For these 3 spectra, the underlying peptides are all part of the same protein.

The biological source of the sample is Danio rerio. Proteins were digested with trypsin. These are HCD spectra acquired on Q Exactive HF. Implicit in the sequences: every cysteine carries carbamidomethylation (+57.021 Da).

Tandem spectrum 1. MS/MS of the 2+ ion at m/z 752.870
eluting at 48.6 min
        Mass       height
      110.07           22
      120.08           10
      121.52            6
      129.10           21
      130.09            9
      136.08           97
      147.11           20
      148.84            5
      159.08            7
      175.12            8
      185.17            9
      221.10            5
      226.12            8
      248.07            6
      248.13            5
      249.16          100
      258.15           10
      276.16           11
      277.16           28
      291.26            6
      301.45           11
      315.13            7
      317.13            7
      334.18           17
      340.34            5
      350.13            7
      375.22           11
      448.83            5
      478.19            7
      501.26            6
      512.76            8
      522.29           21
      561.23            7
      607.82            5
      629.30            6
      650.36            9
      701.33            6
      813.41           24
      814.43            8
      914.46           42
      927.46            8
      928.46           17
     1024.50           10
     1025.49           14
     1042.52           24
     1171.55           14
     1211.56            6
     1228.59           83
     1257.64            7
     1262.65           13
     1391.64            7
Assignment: LYGEQTYQFVEK
Reliability: almost certain, 99%
Matched peaks: [(249.16, "a2"), (136.08, "immonium Y"), (1228.59, "y10"), (914.46, "y7"), (277.16, "b2"), (813.41, "y6"), (1042.52, "y8"), (129.10, "y1-H2O"), (522.29, "y4"), (147.11, "y1"), (334.18, "b3"), (1171.55, "y9"), (1025.49, "y8-NH3"), (375.22, "y3"), (276.16, "y2"), (1024.50, "y8-H2O"), (120.08, "immonium F"), (258.15, "y2-H2O"), (130.09, "y1-NH3"), (650.36, "y5"), (512.76, "y8-H2O^2"), (315.13, "internal GEQ"), (350.13, "internal YGE"), (478.19, "internal YGEQ"), (1391.64, "y11"), (1211.56, "b10-H2O")]

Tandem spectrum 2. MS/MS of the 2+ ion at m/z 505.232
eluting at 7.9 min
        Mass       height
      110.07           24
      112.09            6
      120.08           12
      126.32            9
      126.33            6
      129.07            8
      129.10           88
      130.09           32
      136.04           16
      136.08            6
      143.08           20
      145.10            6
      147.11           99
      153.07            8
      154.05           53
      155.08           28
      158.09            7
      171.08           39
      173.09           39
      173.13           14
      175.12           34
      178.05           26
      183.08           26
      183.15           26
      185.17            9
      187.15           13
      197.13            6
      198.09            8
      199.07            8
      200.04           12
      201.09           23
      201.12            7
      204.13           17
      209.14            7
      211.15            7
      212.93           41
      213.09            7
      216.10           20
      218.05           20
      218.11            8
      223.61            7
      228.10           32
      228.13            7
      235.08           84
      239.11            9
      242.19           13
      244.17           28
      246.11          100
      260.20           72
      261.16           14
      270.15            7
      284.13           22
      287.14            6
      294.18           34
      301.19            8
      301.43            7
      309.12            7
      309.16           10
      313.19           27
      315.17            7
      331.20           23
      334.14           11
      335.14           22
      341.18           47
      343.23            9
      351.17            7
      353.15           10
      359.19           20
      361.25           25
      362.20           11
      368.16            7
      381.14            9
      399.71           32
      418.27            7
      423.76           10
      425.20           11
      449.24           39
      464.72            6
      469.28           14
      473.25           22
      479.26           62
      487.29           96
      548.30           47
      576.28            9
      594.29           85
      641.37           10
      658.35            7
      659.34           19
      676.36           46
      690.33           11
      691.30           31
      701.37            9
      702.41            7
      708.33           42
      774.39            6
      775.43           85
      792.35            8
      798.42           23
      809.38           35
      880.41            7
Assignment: EATNDGQFK
Reliability: almost certain, 99%
Matched peaks: [(147.11, "y1"), (129.10, "y1-H2O"), (594.29, "y5"), (479.26, "y4"), (708.33, "y6"), (173.09, "a2"), (809.38, "y7"), (294.18, "y2"), (130.09, "y1-NH3"), (691.30, "y6-NH3"), (183.08, "b2-H2O"), (201.09, "b2"), (284.13, "b3-H2O"), (120.08, "immonium F"), (690.33, "y6-H2O"), (576.28, "y5-H2O"), (792.35, "y7-NH3"), (880.41, "y8")]

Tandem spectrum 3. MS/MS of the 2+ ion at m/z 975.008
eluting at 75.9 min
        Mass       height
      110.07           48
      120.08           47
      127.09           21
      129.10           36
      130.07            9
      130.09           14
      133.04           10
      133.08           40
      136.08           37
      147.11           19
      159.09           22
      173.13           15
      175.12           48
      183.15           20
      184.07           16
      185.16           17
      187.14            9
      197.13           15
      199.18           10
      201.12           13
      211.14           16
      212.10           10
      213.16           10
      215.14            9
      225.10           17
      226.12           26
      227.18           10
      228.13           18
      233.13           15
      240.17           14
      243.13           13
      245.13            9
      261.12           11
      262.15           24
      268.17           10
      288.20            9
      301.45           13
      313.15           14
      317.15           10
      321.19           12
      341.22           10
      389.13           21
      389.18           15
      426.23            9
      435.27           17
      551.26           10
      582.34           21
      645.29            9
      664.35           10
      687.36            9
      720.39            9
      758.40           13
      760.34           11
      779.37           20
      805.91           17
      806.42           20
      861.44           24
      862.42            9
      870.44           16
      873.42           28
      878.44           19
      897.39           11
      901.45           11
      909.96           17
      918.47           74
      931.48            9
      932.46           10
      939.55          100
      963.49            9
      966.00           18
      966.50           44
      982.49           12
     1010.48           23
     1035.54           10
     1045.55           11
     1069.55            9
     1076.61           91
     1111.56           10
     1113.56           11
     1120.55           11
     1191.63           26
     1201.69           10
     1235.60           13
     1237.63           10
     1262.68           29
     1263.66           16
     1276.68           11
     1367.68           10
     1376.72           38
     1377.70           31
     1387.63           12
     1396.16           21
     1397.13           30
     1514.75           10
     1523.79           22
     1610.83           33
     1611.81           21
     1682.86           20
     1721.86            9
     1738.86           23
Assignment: LPQSFNADHPFLFFIR
Reliability: almost certain, 99%
Matched peaks: [(939.55, "y7"), (1076.61, "y8"), (918.47, "y15^2"), (175.12, "y1"), (110.07, "immonium H"), (120.08, "immonium F"), (966.50, "precursor-NH3^2"), (1376.72, "y11"), (1610.83, "y13"), (1262.68, "y10"), (873.42, "b8"), (226.12, "internal PQ"), (1191.63, "y9"), (861.44, "y14-NH3^2"), (1010.48, "b9"), (1738.86, "y14"), (1523.79, "y12"), (582.34, "y4"), (183.15, "a2"), (806.42, "y13^2 iso1"), (966.00, "precursor-H2O^2"), (435.27, "y3"), (805.91, "y13^2"), (909.96, "y15-NH3^2"), (211.14, "b2"), (313.15, "internal PQS"), (321.19, "b3-H2O"), (1367.68, "b12"), (1514.75, "b13"), (687.36, "b6"), (288.20, "y2"), (1721.86, "y14-NH3"), (426.23, "b4"), (245.13, "internal PF")]

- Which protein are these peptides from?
  Serpin B6 (serpinb14, E7EXC4).

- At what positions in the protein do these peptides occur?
  LYGEQTYQFVEK (150-161), EATNDGQFK (236-244), LPQSFNADHPFLFFIR (406-421).

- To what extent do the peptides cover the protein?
  37 out of 437 residues (8%).